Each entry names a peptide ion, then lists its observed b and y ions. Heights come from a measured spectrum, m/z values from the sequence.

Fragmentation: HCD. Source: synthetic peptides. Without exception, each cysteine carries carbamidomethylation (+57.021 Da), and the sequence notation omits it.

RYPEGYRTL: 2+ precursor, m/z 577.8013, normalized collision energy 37
'132.102': 100 (y1)
'233.150': 180 (y2)
'273.637': 10 (b4++)
'320.172': 290 (b2)
'389.251': 40 (y3)
'418.219': 160 (y7++)
'461.730': 340 (b7++)
'499.751': 40 (y8++)
'512.254': 120 (b8++)
'546.267': 390 (b4)
'552.314': 30 (y4)
'603.289': 599 (b5)
'609.336': 490 (y5)
'766.352': 350 (b6)
'835.431': 999 (y7)
'998.494': 360 (y8)

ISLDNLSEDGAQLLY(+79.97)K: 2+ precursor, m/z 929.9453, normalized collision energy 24
'147.113': 110 (y1)
'201.123': 50 (b2)
'390.142': 490 (y2)
'429.234': 150 (b4)
'503.227': 280 (y3)
'543.277': 220 (b5)
'616.311': 260 (y4)
'656.361': 250 (b6)
'744.369': 40 (y5)
'815.406': 50 (y6)
'829.887': 270 (y14++)
'872.436': 340 (b8)
'873.403': 130 (y15++)
'987.463': 440 (b9)
'1115.521': 30 (b11)
'1116.497': 200 (y9)
'1203.529': 999 (y10)
'1243.580': 110 (b12)
'1316.613': 200 (y11)
'1356.664': 90 (b13)
'1430.656': 120 (y12)
'1469.748': 30 (b14)
'1545.683': 110 (y13)

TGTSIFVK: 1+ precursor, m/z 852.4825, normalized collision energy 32
'147.113': 270 (y1)
'159.076': 60 (b2)
'246.181': 200 (y2)
'260.124': 120 (b3)
'347.156': 230 (b4)
'393.250': 999 (y3)
'460.240': 210 (b5)
'506.334': 100 (y4)
'593.366': 60 (y5)
'607.309': 150 (b6)
'706.377': 70 (b7)

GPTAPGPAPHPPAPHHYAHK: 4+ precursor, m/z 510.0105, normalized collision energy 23
'155.081': 60 (b2)
'256.129': 60 (b3)
'327.166': 90 (b4)
'328.169': 30 (y5++)
'424.219': 10 (b5)
'519.601': 50 (y14+++)
'538.608': 40 (y15+++)
'539.277': 10 (b12++)
'570.959': 999 (y16+++)
'577.796': 50 (y10++)
'578.293': 40 (b7)
'594.638': 110 (y17+++)
'628.320': 10 (y18+++)
'694.852': 30 (y12++)
'778.897': 30 (y14++)
'792.390': 10 (y6)
'807.408': 40 (y15++)
'855.934': 30 (y16++)

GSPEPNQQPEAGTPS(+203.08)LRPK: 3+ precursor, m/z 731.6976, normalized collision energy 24
'145.061': 61 (b2)
'242.114': 20 (b3)
'371.156': 224 (b4)
'450.761': 41 (y6++)
'678.362': 163 (y11++)
'742.391': 41 (y12++)
'838.369': 41 (b8)
'863.442': 20 (y14++)
'900.515': 82 (y6)
'911.968': 999 (y15++)
'976.490': 61 (y16++)
'1025.016': 163 (y17++)

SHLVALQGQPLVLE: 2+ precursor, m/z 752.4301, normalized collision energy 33
'148.060': 290 (y1)
'225.098': 230 (b2)
'261.145': 859 (y2)
'338.182': 390 (b3)
'360.213': 80 (y3)
'375.219': 250 (b7++)
'403.730': 120 (b8++)
'437.251': 350 (b4)
'467.759': 310 (b9++)
'473.297': 10 (y4)
'508.288': 450 (b5)
'516.285': 500 (b10++)
'570.350': 310 (y5)
'572.827': 80 (b11++)
'621.372': 480 (b6)
'749.430': 340 (b7)
'806.452': 150 (b8)
'934.510': 999 (b9)
'1031.563': 30 (b10)
'1144.647': 200 (b11)
'1243.716': 140 (b12)

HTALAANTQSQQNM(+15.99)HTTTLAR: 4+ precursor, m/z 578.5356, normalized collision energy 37
'175.119': 380 (y1)
'239.114': 579 (b2)
'246.156': 180 (y2)
'247.640': 80 (b5++)
'310.151': 250 (b3)
'359.240': 170 (y3)
'390.704': 230 (b8++)
'423.235': 490 (b4)
'460.288': 260 (y4)
'473.742': 60 (y8++)
'494.272': 999 (b5)
'530.764': 140 (y9++)
'561.336': 549 (y5)
'565.309': 749 (b6)
'594.793': 70 (y10++)
'662.383': 739 (y6)
'679.352': 490 (b7)
'683.329': 60 (b13++)
'702.338': 460 (y12++)
'725.359': 90 (y20+++)
'799.442': 579 (y7)
'825.376': 60 (b15++)
'946.477': 100 (y8)
'1060.520': 130 (y9)
'1188.579': 70 (y10)

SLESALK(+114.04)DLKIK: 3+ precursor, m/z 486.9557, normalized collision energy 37
'147.113': 969 (y1)
'201.123': 999 (b2)
'251.192': 40 (y4++)
'260.197': 799 (y2)
'330.166': 100 (b3)
'388.292': 490 (y3)
'417.198': 10 (b4)
'429.774': 240 (y6++)
'486.316': 500 (y7++)
'501.376': 490 (y4)
'521.835': 310 (y8++)
'565.351': 400 (y9++)
'616.403': 789 (y5)
'629.872': 210 (y10++)
'686.414': 20 (y11++)
'843.457': 10 (b7)
'858.541': 679 (y6)
'971.625': 250 (y7)
'1042.662': 120 (y8)
'1129.694': 50 (y9)

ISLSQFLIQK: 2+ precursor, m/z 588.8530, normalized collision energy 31
'147.113': 120 (y1)
'201.123': 529 (b2)
'275.171': 200 (y2)
'388.255': 250 (y3)
'401.239': 40 (b4)
'432.253': 10 (y7++)
'488.795': 50 (y8++)
'501.340': 180 (y4)
'648.408': 310 (y5)
'676.366': 70 (b6)
'776.466': 280 (y6)
'789.451': 50 (b7)
'863.499': 999 (y7)
'902.535': 10 (b8)
'976.583': 609 (y8)
'1063.615': 749 (y9)

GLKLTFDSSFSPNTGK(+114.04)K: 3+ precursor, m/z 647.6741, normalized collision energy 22
'147.113': 70 (y1)
'171.113': 20 (b2)
'379.711': 759 (y6++)
'412.292': 60 (b4)
'423.227': 390 (y7++)
'446.272': 60 (y3)
'496.762': 90 (y8++)
'513.340': 40 (b5)
'540.278': 110 (y9++)
'547.320': 80 (y4)
'548.787': 70 (b10++)
'583.794': 80 (y10++)
'592.303': 260 (b11++)
'641.307': 190 (y11++)
'660.408': 30 (b6)
'661.363': 100 (y5)
'714.841': 50 (y12++)
'748.375': 30 (b14++)
'758.416': 999 (y6)
'765.365': 70 (y13++)
'775.435': 80 (b7)
'821.907': 110 (y14++)
'845.448': 470 (y7)
'862.467': 100 (b8)
'885.955': 60 (y15++)
'897.955': 90 (b16++)
'949.499': 220 (b9)
'992.516': 110 (y8)
'1096.567': 160 (b10)
'1166.580': 30 (y10)
'1183.599': 220 (b11)

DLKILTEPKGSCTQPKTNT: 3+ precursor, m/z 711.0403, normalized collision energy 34
'120.066': 140 (y1)
'229.118': 290 (b2)
'234.108': 100 (y2)
'335.156': 100 (y3)
'357.213': 320 (b3)
'463.251': 140 (y4)
'470.297': 839 (b4)
'560.304': 999 (y5)
'583.381': 190 (b5)
'611.298': 80 (y11++)
'659.825': 609 (y12++)
'684.429': 40 (b6)
'688.362': 50 (y6)
'722.379': 40 (b13++)
'724.346': 50 (y13++)
'774.870': 160 (y14++)
'789.410': 40 (y7)
'813.472': 90 (b7)
'831.412': 320 (y15++)
'887.954': 230 (y16++)
'952.001': 40 (y17++)
'1093.494': 140 (y10)
'1318.642': 110 (y12)